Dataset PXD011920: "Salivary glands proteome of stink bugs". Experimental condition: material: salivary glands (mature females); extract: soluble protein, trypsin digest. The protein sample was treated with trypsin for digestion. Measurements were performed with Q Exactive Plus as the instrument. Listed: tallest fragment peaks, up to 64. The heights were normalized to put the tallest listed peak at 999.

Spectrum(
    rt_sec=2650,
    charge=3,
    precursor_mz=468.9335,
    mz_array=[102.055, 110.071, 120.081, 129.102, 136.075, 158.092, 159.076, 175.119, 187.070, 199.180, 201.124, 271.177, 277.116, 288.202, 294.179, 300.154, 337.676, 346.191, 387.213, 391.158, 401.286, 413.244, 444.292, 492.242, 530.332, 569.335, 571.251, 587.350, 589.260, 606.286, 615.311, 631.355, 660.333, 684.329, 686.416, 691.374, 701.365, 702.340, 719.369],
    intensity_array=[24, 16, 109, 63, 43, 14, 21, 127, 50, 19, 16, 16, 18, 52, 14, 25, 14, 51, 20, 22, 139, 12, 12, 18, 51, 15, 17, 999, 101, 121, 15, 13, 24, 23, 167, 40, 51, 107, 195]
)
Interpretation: SKFENLVGELIR (0.98)
Modifications: none; Molecular formula: C63H105N17O19; Calculated monoisotopic mass: 1403.7773 Da; Intensity explained: 87%; Bond coverage: 8 of 11; Measured neutral mass: 1403.779 Da; Residues whose order the peaks leave open: S1-E4
Peaks accounted for: 175.119 -> y1, 288.202 -> y2, 401.286 -> y3, 530.332 -> y4, 587.350 -> y5, 294.179 -> y5^2+, 686.416 -> y6, 492.242 -> b4, 606.286 -> b5, 719.369 -> b6, 158.092 -> y1-NH3, 271.177 -> y2-NH3, 569.335 -> y5-H2O, 589.260 -> b5-NH3, 701.365 -> b6-H2O, 702.340 -> b6-NH3, 691.374 -> a6, 159.076 -> int(GE-CO), 187.070 -> int(GE), 277.116 -> int(FE), 300.154 -> int(GEL), 391.158 -> int(FEN), 102.055 -> E immonium, 120.081 -> F immonium